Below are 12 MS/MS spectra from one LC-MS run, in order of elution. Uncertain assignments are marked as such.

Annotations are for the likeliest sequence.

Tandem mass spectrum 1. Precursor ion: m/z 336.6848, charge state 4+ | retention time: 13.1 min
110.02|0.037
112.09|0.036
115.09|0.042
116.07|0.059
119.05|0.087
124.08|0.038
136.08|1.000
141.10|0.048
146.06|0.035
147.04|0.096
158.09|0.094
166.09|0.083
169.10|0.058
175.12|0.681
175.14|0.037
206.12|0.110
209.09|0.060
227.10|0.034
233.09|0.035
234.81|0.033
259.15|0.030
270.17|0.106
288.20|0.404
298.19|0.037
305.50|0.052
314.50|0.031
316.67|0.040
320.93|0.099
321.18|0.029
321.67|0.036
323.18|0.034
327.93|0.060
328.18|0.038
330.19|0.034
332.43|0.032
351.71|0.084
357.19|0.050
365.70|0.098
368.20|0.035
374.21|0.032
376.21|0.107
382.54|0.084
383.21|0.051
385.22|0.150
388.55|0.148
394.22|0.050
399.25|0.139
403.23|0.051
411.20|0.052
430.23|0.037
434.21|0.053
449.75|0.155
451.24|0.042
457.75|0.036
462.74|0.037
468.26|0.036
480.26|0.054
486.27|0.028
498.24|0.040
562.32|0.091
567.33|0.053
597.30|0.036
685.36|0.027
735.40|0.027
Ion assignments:
- R-NH3 immonium, 112.09
- Y immonium, 136.08
- internal-PA-CO, 141.10
- y1-NH3, 158.09
- internal-PA, 169.10
- y1, 175.12
- y2, 288.20
- b5-H2O²⁺, 321.18
- b5-NH3²⁺, 321.67
- b5²⁺, 330.19
- parent-NH3⁴⁺, 332.43
- b6-NH3²⁺, 357.19
- b6²⁺, 365.70
- y3-NH3, 385.22
- y10³⁺, 394.22
- internal-NRK, 399.25
- b7²⁺, 430.23
- b3, 434.21
- b8-H2O²⁺, 462.74
- y4-NH3, 468.26
- b4, 562.32
- y5-NH3, 597.30
- y6, 685.36
Assignment: YNRKPAET(-h2o)NLR
Confidence: medium, 80%
Competing matches: YNRKPAE(-h2o)TNLR (very low, 5%)

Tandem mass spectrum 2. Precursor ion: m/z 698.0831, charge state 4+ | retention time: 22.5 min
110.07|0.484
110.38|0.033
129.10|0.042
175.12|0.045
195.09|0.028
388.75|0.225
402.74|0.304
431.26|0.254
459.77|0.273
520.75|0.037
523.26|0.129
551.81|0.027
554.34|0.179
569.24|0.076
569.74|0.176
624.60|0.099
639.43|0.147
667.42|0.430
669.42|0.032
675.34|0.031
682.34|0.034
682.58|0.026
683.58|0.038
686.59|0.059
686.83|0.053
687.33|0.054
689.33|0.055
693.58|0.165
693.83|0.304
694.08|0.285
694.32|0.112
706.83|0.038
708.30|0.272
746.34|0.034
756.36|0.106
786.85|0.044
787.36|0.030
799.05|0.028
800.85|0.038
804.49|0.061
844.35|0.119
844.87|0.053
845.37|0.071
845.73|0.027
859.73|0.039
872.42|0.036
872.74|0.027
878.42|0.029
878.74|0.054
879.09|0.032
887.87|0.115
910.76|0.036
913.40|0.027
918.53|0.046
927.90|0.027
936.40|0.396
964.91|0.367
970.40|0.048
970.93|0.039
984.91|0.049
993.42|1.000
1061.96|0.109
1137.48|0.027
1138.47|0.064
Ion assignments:
- H immonium, 110.07
- y1, 175.12
- internal-HG, 195.09
- b7²⁺, 402.74
- b8²⁺, 431.26
- b9²⁺, 459.77
- y4, 523.26
- b11²⁺, 551.81
- b5, 554.34
- y17³⁺, 624.60
- a6, 639.43
- b6, 667.42
- parent-H2O⁴⁺, 693.58
- parent-NH3⁴⁺, 693.83
- parent-NH3⁴⁺+i, 694.08
- parent-NH3⁴⁺+2i, 694.32
- y13²⁺, 706.83
- y20³⁺, 708.30
- b22³⁺, 756.36
- y14²⁺, 786.85
- b23³⁺, 799.05
- b7, 804.49
- y15²⁺, 844.35
- y25³⁺, 878.42
- y16²⁺, 887.87
- b9, 918.53
- y17-NH3²⁺, 927.90
- y17²⁺, 936.40
- y18²⁺, 964.91
- y19-NH3²⁺, 984.91
- y19²⁺, 993.42
- y20²⁺, 1061.96
Assignment: RVLGQLHGGPSS(fo)C(cam)SATGTNRSDQYGR
Confidence: low, 50%
Competing matches: RVLGQLHGGPSSC(cam)S(fo)ATGTNRSDQYGR (very low, 15%); RVLGQLHGGPSSC(cam)SATGTNRS(fo)DQYGR (very low, 15%); RVLGQLHGGPSSC(cam)SAT(fo)GTNRSDQYGR (very low, 5%)

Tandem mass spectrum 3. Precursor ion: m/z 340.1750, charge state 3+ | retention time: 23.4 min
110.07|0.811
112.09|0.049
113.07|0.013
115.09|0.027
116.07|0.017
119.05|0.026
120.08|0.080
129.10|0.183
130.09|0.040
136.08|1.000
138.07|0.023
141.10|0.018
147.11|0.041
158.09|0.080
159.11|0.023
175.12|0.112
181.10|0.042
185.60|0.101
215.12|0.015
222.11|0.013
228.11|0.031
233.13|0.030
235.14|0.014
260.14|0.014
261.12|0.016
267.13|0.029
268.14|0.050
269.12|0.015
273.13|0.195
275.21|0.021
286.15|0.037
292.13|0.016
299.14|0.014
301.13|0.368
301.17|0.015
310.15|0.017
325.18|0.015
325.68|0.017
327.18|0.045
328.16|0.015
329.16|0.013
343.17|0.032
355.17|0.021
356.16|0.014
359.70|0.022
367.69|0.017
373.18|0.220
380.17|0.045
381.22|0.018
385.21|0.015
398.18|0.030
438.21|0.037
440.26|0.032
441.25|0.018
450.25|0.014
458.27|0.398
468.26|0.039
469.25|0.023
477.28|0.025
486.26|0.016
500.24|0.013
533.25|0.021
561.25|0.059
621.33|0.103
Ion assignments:
- H immonium, 110.07
- R-NH3 immonium, 112.09
- Y immonium, 136.08
- y1-NH3, 158.09
- y1, 175.12
- internal-YP-CO, 233.13
- internal-YP, 261.12
- a2, 273.13
- b2, 301.13
- y3-H2O, 327.18
- y3-NH3, 328.16
- y6²⁺, 359.70
- b3-H2O, 380.17
- b3, 398.18
- y4-H2O, 440.26
- y4, 458.27
- a4, 533.25
- b4, 561.25
- y5, 621.33
Assignment: HYPYIST(-h2o)R
Confidence: low, 60%
Competing matches: HYPYIS(-h2o)TR (very low, 30%)
Protein: Syntaxin-binding protein 1 (STXBP1, P61764)

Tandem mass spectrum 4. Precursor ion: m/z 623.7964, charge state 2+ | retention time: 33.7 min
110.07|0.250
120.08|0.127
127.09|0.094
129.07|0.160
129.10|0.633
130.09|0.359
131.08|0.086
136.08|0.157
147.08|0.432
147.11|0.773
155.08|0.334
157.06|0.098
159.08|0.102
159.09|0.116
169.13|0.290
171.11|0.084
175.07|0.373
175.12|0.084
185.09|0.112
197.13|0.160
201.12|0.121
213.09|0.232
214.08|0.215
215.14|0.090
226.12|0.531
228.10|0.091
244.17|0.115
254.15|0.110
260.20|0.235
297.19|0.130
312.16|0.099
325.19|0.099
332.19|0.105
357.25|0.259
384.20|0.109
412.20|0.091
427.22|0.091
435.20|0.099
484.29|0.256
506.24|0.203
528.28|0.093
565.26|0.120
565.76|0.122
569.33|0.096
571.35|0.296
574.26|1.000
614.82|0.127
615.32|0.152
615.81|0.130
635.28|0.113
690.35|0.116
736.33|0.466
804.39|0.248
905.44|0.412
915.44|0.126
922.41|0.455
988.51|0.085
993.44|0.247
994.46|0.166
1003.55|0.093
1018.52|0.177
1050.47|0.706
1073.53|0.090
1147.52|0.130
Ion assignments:
- internal-PG-CO, 127.09
- internal-GA, 129.07
- y1-H2O, 129.10
- y1-NH3, 130.09
- y1, 147.11
- internal-PG, 155.08
- W immonium, 159.09
- a2, 169.13
- b2, 197.13
- internal-PGA, 226.12
- b3, 254.15
- a4, 297.19
- b4, 325.19
- y3, 332.19
- internal-PGAW, 412.20
- y4, 435.20
- y5, 506.24
- y11-H2O²⁺, 565.26
- y11-H2O²⁺+i, 565.76
- y11²⁺, 574.26
- y6, 635.28
- y7, 736.33
- y8, 922.41
- y9, 993.44
- y10, 1050.47
- y11, 1147.52
Assignment: VPGAWTEACGQK
Confidence: high, 99%
Competing matches: none
Mods: none
Formula: C54H83N15O17S
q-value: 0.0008
Protein: Cytosolic 10-formyltetrahydrofolate dehydrogenase (Aldh1l1, Q8R0Y6)

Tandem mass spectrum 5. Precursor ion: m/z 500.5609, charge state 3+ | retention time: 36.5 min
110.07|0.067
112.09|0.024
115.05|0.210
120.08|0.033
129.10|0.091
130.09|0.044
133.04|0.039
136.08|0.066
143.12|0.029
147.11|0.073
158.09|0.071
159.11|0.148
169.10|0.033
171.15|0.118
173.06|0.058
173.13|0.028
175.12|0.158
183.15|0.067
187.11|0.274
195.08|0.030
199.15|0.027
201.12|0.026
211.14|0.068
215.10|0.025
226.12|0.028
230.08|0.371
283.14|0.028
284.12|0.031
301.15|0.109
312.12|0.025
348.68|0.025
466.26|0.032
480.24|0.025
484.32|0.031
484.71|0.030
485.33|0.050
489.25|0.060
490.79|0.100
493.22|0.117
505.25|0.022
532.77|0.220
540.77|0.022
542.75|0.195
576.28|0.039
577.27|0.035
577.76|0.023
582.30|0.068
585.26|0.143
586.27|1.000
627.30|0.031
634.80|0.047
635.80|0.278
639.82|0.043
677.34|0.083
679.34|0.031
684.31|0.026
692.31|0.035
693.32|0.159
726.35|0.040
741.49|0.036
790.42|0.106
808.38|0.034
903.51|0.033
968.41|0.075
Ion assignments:
- R-NH3 immonium, 112.09
- b2, 115.05
- C(cam) immonium, 133.04
- Y immonium, 136.08
- y1-NH3, 158.09
- internal-VS-CO, 159.11
- internal-VS-H2O, 169.10
- internal-GD, 173.06
- y1, 175.12
- internal-VS, 187.11
- internal-DV, 215.10
- b3, 230.08
- y4²⁺, 348.68
- y6-NH3²⁺, 484.71
- y6²⁺, 493.22
- y7²⁺, 542.75
- y8-H2O²⁺, 577.27
- y8-NH3²⁺, 577.76
- y8²⁺, 586.27
- y9-NH3²⁺, 627.30
- y9²⁺, 635.80
- y10-H2O²⁺, 684.31
- y10²⁺, 693.32
- y5-NH3, 808.38
- y6-NH3, 968.41
Assignment: GGDVSVC(cam)EW(ox)YRR
Confidence: medium, 70%
Competing matches: none

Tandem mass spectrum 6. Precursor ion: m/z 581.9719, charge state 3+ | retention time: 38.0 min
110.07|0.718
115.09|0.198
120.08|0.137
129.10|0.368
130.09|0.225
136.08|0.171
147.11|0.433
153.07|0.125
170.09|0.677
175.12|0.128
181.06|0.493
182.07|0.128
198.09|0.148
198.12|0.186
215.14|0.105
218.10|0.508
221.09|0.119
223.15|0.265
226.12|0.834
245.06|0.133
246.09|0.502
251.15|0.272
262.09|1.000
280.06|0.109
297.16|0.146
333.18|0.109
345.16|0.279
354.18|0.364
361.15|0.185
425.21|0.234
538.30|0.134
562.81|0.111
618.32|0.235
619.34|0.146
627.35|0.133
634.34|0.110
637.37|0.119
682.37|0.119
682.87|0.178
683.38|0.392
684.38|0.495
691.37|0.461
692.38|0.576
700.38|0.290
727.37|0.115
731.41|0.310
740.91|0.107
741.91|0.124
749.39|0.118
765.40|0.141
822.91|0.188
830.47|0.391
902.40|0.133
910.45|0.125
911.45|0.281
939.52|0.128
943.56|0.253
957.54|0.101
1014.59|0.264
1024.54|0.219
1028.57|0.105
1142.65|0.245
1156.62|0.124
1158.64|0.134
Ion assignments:
- y1-H2O, 129.10
- y1-NH3, 130.09
- y1, 147.11
- b2-CH4SO, 198.09
- b2-NH3, 245.06
- b2, 262.09
- b3-CH4SO, 297.16
- y3, 333.18
- b3, 361.15
- y5, 618.32
- y11-NH3²⁺, 627.35
- y12-H2O²⁺, 683.38
- y12²⁺, 692.38
- y6, 731.41
- y13²⁺, 741.91
- y7, 830.47
- y8, 943.56
- y9, 1014.59
- y10, 1142.65
Assignment: NM(ox)VP(ox)QQALVIREGEK
Confidence: medium, 70%
Competing matches: none

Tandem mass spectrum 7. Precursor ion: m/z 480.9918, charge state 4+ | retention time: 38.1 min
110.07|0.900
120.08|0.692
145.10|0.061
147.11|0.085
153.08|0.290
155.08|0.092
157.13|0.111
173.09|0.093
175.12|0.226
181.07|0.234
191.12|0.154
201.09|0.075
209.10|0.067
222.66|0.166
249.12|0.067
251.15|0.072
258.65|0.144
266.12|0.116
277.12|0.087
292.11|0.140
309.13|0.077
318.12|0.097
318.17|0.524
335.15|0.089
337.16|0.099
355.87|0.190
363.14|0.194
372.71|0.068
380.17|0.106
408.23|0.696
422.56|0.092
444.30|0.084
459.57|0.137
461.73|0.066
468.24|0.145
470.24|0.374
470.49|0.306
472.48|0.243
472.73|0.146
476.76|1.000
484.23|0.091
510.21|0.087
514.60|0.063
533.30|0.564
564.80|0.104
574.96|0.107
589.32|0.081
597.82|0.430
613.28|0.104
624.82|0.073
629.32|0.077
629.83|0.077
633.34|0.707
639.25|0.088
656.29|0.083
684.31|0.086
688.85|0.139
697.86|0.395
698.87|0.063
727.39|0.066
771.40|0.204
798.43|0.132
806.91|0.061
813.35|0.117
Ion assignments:
- H immonium, 110.07
- F immonium, 120.08
- a1, 153.08
- internal-EA-CO, 173.09
- y1, 175.12
- b1, 181.07
- internal-EA, 201.09
- internal-HA, 209.10
- y3²⁺, 222.66
- internal-FE-CO, 249.12
- internal-LH, 251.15
- internal-FE, 277.12
- b2-NH3, 292.11
- b2, 309.13
- y8³⁺, 318.17
- y9³⁺, 355.87
- b3-NH3, 363.14
- y6²⁺, 372.71
- b3, 380.17
- y7²⁺, 408.23
- y11³⁺, 422.56
- y3, 444.30
- y8-NH3²⁺, 468.24
- y8²⁺, 476.76
- b4-NH3, 510.21
- y13³⁺, 514.60
- y9²⁺, 533.30
- y10²⁺, 597.82
- y11-NH3²⁺, 624.82
- y11²⁺, 633.34
- b5-NH3, 639.25
- y12-H2O²⁺, 688.85
- y12²⁺, 697.86
- y13²⁺, 771.40
- y7-NH3, 798.43
- y14²⁺, 806.91
Assignment: (carb)-HQAFEAELHANADRIR
Confidence: fairly high, 85%
Competing matches: none
Mods: carbamylation on the N-terminus
Formula: C81H125N29O26
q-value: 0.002

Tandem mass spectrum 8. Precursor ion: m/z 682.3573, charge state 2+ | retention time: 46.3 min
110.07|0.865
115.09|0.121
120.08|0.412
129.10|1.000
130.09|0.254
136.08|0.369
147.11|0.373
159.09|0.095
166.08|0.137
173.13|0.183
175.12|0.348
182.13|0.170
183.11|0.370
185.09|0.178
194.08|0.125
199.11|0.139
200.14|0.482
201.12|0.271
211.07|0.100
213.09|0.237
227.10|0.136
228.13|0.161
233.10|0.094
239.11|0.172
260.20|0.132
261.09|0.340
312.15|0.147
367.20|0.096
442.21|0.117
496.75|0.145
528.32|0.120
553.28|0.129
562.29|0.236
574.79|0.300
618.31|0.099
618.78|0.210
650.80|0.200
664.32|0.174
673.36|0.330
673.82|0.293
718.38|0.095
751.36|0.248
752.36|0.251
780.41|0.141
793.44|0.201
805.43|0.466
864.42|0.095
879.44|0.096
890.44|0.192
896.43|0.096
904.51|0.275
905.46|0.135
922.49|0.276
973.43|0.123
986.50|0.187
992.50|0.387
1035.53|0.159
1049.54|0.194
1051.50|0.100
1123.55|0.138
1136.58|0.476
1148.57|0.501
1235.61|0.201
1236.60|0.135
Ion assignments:
- y1-H2O, 129.10
- y1-NH3, 130.09
- y1, 147.11
- a2, 200.14
- b2, 228.13
- y2, 260.20
- b3-NH3, 312.15
- b4-H2O, 442.21
- parent-H2O²⁺, 673.36
- y6, 718.38
- y7, 805.43
- y8, 904.51
- b9-H2O, 973.43
- y9, 1035.53
- y10, 1136.58
Assignment: QVTMVSESEILK
Confidence: high, 99%
Competing matches: none
Mods: none
Formula: C58H102N14O21S
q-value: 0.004
Protein: Constitutive coactivator of peroxisome proliferator-activated receptor gamma (Fam120b, Q6RI63)

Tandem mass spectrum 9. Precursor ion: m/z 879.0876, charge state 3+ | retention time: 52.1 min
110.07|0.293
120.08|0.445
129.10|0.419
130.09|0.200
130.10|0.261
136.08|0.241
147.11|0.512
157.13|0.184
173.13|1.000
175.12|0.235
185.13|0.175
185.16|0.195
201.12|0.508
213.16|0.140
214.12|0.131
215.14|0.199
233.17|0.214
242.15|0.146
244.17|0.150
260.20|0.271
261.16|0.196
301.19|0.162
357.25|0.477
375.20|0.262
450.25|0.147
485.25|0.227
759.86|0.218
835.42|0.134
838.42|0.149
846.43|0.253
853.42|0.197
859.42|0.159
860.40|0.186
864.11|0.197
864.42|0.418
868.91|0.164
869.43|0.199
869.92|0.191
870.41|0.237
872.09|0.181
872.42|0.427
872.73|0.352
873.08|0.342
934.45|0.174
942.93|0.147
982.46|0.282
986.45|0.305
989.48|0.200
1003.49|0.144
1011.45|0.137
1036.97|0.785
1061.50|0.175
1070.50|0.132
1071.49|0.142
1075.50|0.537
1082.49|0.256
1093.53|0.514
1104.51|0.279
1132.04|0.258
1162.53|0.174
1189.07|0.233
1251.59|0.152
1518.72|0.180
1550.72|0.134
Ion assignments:
- H immonium, 110.07
- F immonium, 120.08
- Y immonium, 136.08
- a2, 157.13
- y1, 175.12
- b2, 185.13
- b3, 242.15
- b5, 450.25
- y7²⁺, 485.25
- parent-H2O³⁺, 873.08
- y15²⁺, 942.93
- y16²⁺, 986.45
- y17²⁺, 1036.97
- b20²⁺, 1071.49
Assignment: ALGAHLTSICTPEEQDFVNDRYR
Confidence: fairly high, 90%
Competing matches: none
Mods: none
Formula: C113H175N33O38S
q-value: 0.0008
Protein: Brevican core protein (Bcan, Q61361)

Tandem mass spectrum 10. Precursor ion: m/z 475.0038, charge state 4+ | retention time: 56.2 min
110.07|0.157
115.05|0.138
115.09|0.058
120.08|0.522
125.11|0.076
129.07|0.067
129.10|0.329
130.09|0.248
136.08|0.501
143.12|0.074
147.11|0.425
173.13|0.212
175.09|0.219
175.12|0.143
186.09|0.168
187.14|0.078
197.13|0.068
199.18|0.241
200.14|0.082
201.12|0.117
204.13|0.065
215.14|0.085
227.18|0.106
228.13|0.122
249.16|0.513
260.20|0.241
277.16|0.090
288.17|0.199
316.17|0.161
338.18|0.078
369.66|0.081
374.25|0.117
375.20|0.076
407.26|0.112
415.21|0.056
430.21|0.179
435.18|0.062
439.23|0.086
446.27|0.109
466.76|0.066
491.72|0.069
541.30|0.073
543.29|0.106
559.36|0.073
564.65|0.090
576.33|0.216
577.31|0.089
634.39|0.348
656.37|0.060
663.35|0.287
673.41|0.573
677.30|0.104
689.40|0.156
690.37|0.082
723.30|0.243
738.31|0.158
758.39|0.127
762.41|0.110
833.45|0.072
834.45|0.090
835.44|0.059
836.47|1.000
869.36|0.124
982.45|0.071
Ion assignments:
- y1-H2O, 129.10
- y1-NH3, 130.09
- y1, 147.11
- b7²⁺, 369.66
- y3, 374.25
- b8²⁺, 435.18
- b9²⁺, 491.72
- y6, 689.40
- b7, 738.31
- b8, 869.36
Assignment: RDDPS(-h2o)GQMLLLLSDARK
Confidence: very low, 15%
Competing matches: RD(-h2o)DPSGQMLLLLSDARK (very low, 10%); RDD(-h2o)PSGQMLLLLSDARK (very low, 10%)

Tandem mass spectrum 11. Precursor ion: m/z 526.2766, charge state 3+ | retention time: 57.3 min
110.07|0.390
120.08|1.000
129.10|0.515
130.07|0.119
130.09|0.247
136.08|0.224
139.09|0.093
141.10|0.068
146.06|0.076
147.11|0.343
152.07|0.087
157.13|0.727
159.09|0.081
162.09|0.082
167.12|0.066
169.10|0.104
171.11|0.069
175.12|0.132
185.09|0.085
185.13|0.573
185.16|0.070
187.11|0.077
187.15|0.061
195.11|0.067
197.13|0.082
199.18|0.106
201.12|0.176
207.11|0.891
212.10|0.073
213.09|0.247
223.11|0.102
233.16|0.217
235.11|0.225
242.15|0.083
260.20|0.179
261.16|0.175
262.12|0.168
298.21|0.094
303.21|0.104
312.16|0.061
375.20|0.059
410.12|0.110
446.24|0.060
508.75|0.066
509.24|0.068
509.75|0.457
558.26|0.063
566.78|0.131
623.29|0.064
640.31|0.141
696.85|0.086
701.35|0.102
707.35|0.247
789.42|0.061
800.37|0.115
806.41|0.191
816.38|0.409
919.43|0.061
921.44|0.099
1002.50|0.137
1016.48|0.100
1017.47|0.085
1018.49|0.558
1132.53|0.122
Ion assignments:
- F immonium, 120.08
- y1-H2O, 129.10
- y1-NH3, 130.09
- y1, 147.11
- a2, 157.13
- W immonium, 159.09
- b2-H2O, 167.12
- internal-VS-H2O, 169.10
- internal-PD-CO, 185.09
- b2, 185.13
- internal-VS, 187.11
- internal-NP, 212.10
- internal-PD, 213.09
- internal-LF-CO, 233.16
- internal-LF, 261.16
- internal-FN, 262.12
- b3, 298.21
- y2, 303.21
- internal-PDV, 312.16
- internal-ALFN, 446.24
- y8²⁺, 509.75
- y9-NH3²⁺, 558.26
- y9²⁺, 566.78
- y10²⁺, 640.31
- y11²⁺, 696.85
- y5, 707.35
- y6, 806.41
- y7, 921.44
- y8, 1018.49
- y9, 1132.53
Assignment: LALFNPDVSW(ox)DRK
Confidence: medium, 70%
Competing matches: none

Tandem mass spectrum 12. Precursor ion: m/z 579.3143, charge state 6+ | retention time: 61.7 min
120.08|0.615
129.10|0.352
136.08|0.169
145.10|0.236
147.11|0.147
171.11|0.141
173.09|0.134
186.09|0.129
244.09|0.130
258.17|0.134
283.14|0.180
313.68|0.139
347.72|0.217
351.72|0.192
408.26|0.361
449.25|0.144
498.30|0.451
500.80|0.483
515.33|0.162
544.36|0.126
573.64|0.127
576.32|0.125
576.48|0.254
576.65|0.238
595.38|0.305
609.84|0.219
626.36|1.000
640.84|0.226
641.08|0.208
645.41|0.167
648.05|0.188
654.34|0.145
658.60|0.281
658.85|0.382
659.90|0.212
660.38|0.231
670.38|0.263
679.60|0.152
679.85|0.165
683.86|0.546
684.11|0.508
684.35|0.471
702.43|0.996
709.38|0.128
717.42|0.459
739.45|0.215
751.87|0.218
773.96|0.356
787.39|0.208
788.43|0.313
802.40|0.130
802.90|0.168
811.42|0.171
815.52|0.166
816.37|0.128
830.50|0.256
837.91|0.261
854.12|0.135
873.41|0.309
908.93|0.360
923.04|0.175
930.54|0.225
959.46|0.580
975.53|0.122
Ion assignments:
- y1-H2O, 129.10
- y1, 147.11
- parent-H2O⁶⁺, 576.32
- parent-NH3⁶⁺, 576.48
- parent-NH3⁶⁺+i, 576.65
- y10²⁺, 595.38
- y17³⁺, 648.05
- y11²⁺, 659.90
- b6, 670.38
- y12²⁺, 717.42
- y13²⁺, 773.96
- y14²⁺, 830.50
- y16²⁺, 923.04
Assignment: KIGELEVGQMEN(deam)ISPGQIIDEPIRPVNIPRK
Confidence: medium, 65%
Competing matches: KIGELEVGQ(deam)MENISPGQIIDEPIRPVNIPRK (very low, 15%); KIGELEVGQMENISPGQIIDEPIRPVNIPRK selected as M+1 (very low, 10%)

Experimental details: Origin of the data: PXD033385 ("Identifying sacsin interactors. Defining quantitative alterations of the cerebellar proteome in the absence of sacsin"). Organisms in this study: Homo sapiens and Mus musculus. enzyme=trypsin. The spectra were recorded with HCD fragmentation.